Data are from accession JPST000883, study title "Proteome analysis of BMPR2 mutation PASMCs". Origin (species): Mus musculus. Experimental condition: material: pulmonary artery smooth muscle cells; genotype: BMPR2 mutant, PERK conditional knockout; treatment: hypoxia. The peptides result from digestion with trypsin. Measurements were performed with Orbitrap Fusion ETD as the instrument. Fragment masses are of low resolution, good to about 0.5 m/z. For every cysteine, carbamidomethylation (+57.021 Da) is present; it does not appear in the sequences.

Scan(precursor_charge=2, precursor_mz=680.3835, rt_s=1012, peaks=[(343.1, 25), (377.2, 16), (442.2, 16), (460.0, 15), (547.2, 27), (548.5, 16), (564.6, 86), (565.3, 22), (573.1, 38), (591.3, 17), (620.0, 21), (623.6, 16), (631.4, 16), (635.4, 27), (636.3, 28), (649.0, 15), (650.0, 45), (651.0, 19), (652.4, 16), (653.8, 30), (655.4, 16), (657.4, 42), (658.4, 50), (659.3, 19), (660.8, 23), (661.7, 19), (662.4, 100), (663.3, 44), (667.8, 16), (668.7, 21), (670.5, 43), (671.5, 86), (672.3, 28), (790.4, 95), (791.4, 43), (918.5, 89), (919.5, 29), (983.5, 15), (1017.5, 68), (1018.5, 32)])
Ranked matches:
#1 TLQVKDQAVTTR, probability 0.99
Molecular formula: C57H102N18O20
Bond coverage: 5 of 11
From protein: Macrophage-expressed gene 1 protein (Mpeg1, A1L314)
Species: Mus musculus
Stretches of unproven order: T1-Q3, D6-Q7, A8-V9, T10-R12
Ions assigned: 377.2: y3, 547.2: y5, 790.4: y7, 918.5: y8, 460.0: y8++, 1017.5: y9, 343.1: b3, 442.2: b4, 983.5: b9, 671.5: parent-H2O++, 791.4: y7 isotope, 919.5: y8 isotope, 1018.5: y9 isotope